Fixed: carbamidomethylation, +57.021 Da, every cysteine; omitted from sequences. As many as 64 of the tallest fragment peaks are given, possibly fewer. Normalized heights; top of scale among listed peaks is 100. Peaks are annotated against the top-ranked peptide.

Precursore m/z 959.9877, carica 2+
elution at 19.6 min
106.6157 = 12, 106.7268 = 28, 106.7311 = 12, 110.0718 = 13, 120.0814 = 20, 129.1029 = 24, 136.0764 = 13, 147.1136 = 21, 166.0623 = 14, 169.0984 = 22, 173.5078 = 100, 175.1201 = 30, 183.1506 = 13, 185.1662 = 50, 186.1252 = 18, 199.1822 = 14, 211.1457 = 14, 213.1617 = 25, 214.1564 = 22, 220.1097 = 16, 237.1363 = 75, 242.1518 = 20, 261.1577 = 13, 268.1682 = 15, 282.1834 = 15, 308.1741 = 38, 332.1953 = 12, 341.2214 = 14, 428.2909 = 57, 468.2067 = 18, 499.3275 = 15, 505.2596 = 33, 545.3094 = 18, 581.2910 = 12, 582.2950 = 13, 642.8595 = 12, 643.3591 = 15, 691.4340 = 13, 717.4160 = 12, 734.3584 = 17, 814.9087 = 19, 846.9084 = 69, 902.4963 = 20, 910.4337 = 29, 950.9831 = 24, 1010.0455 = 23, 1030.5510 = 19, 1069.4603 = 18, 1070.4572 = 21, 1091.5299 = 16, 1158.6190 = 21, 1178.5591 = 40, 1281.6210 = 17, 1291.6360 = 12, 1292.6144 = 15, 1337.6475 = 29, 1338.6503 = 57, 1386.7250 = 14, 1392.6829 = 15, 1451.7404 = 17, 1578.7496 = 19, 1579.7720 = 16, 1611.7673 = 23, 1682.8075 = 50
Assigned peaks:
129.1029 y1-H2O
147.1136 y1
186.1252 y2-H2O
214.1564 a2
242.1518 b2
261.1577 y3
332.1953 y4
341.2214 b3
950.9831 precursor-H2O++
1091.5299 y11
1178.5591 y12
1291.6360 y13
1392.6829 y14
1578.7496 y16
Possible peptides:
* QLVGETISDANMNTLAGGK [99%]
PTMs: none
Elemental formula: C79H135N23O30S
Precursor mass error: +7.4 ppm
Cleavages seen: 9 of 18
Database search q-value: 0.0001
Observed mass: 1917.961 Da
Order taken from the database: Q1-L2, G4-E5, D9-L15

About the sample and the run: Species sampled: Saccharomyces cerevisiae. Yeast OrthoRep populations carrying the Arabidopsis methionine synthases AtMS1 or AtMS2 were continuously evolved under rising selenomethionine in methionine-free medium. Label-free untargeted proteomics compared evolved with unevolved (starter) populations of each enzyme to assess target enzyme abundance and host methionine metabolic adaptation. Conditions of this sample: method: nano C18 LC, Orbitrap Fusion DDA, label-free. Digestion of the proteins employed trypsin. Ion dissociation was performed by HCD.